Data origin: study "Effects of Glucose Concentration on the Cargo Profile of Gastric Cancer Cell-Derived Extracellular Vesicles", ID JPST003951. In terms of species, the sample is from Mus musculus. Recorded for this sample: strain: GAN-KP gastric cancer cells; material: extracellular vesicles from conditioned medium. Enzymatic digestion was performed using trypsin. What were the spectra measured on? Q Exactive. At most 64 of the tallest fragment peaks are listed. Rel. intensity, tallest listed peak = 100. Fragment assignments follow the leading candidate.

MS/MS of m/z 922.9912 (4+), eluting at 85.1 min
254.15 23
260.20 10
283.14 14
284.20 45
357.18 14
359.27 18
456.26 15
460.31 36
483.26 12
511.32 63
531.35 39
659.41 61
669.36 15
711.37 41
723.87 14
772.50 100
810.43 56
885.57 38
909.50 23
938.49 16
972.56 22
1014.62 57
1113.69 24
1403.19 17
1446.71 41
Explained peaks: y2 +IK (260.20); y3 +V (359.27); y4 +T (460.31); y5 +A (531.35); y6 +Q (659.41); y7 +I (772.50); y8 +I (885.57); y9 +E (1014.62); y10 +V (1113.69); int PQKE (483.26); int PQKEVE (711.37)
Best hit: VMAGDEWLFEGPGTYIPQKEVEVVEIIQATVIK
Reliability: 90%
Could also be: none in contention
Intensity explained: 54% | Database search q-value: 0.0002 | Protein match: Major vault protein (Mvp, Q9EQK5) | Species: Mus musculus | Precursor neutral mass: 3687.936 Da | Residues whose order the peaks leave open: V1-V23, I32-K33